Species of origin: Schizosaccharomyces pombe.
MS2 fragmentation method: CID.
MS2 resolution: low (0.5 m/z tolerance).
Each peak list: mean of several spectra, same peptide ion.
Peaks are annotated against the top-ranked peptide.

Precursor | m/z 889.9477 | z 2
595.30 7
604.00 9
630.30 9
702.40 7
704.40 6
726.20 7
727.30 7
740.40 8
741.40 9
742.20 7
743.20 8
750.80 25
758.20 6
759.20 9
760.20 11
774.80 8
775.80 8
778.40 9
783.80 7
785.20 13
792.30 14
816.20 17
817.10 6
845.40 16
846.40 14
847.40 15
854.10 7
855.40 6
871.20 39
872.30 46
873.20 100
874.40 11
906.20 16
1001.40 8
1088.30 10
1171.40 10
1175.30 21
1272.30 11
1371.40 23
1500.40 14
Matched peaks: b5 = 604.00 | y13++ = 702.40 | b14++ = 750.80 | y7-H2O = 758.20 | b7-H2O = 760.20 | y14-H2O++ = 774.80 | y14++ = 783.80 | b15++ = 816.20 | y8 = 873.20 | b8 = 906.20 | y9 = 1001.40 | y10 = 1088.30 | b11 = 1171.40 | y11 = 1175.30 | b12 = 1272.30 | b13 = 1371.40 | b14 = 1500.40
Rank 1: VLYDISSKPPATVEME [0.99]
Modified residues: none
Calculated mass: 1777.8808 Da
Protein match: GMP synthase [glutamine-hydrolyzing] (gua2, Q9P772)
Position in protein: 524-539
Taxon: Schizosaccharomyces pombe